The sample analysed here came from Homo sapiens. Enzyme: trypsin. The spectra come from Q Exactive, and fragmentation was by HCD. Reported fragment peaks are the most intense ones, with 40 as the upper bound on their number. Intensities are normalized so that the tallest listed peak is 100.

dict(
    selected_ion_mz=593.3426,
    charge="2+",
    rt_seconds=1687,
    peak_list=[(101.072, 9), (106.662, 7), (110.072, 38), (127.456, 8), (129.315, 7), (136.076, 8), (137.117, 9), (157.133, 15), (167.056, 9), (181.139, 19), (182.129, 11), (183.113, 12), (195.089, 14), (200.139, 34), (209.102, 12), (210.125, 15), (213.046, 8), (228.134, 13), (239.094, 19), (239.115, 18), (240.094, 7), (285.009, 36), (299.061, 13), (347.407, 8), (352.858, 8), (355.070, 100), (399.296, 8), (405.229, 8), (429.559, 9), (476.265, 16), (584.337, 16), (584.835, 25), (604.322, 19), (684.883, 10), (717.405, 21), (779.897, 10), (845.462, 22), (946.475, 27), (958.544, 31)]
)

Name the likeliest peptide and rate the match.
QVLQLQASHR(+6) (99%)

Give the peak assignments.
101.072  a1
110.072  immonium H
181.139  y1
200.139  a2
210.125  b2-H2O
228.134  b2
405.229  y3
476.265  y4
584.337  parent-H2O^2
584.835  parent-NH3^2
604.322  y5
717.405  y6
845.462  y7
958.544  y8

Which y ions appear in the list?
y1, y3, y4, y5, y6, y7 and y8.

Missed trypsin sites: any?
It has none.

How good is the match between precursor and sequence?
Error in ppm: -1.3 (calculated m/z 593.3433).

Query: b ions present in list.
b2.